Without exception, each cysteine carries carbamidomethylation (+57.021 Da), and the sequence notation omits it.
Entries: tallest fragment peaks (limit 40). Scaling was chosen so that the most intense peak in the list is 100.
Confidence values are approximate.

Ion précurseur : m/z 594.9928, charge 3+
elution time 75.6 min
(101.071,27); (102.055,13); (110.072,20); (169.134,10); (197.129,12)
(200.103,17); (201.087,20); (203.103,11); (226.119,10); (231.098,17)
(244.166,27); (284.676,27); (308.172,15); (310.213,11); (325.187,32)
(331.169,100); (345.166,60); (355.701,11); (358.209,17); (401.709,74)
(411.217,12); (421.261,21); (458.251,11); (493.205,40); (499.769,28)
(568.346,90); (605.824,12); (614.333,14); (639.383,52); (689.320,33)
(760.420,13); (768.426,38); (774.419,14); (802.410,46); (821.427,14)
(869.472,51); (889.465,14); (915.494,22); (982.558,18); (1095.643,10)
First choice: QSHILNQVGIHIPQQA (confidence 60%)
Observed mass: 1781.957 Da
Ions assigned: a1 101.071, immonium H 110.072, y2-H2O 200.103, y2-NH3 201.087, b7^2+ 411.217, b11-NH3^2+ 605.824, b11^2+ 614.333, b14-H2O^2+ 774.419, b7 821.427

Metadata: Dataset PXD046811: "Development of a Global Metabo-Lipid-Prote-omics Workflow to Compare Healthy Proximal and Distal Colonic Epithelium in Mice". Derived from Mus musculus. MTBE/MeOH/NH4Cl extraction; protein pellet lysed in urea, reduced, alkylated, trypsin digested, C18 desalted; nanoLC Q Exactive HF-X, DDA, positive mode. Recorded for this sample: genotype: wild type; health: healthy. enzyme=trypsin. MS instrument: Q Exactive HF-X | fragmentation: HCD.